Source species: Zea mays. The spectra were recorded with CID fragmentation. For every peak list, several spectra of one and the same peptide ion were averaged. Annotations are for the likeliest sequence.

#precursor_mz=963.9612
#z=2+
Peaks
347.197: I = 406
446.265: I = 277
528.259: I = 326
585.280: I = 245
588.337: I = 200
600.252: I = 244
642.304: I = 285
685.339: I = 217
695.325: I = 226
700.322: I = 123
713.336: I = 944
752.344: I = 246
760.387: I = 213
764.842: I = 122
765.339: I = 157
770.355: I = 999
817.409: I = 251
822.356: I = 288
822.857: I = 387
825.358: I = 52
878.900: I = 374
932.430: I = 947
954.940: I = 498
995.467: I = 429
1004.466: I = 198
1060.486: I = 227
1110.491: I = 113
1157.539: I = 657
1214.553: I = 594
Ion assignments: 347.197 is y3 +ATR; 446.265 is y4 +V; 588.337 is y6 +AA; 760.387 is y8 +GD; 817.409 is y9 +G; 932.430 is y10 +N[Deamidated]; 1060.486 is y12 +GA; 1157.539 is y13 +P; 1214.553 is y14 +G; 700.322 is y17^2+ +GGA; 764.842 is y18^2+ +E; 822.356 is y19^2+ +D; 878.900 is y20^2+ +L; 528.259 is b5; 585.280 is b6 +G; 642.304 is b7 +G; 713.336 is b8 +A; 770.355 is b9 +G; 995.467 is b12 +PGA; 1110.491 is b13 +N[Deamidated]; 695.325 is b8-H2O; 752.344 is b9-H2O; 685.339 is a8; 954.940 is p-H2O^2+; 765.339 is y18^2+ isotope; 822.857 is y19^2+ isotope
Peptide: AVLDEGGAGPGAN[Deamidated]GGDAAVATR [99%]
PTMs: deamidation on N13
Calculated mass: 1925.9079 Da
Share of listed intensity explained: 95%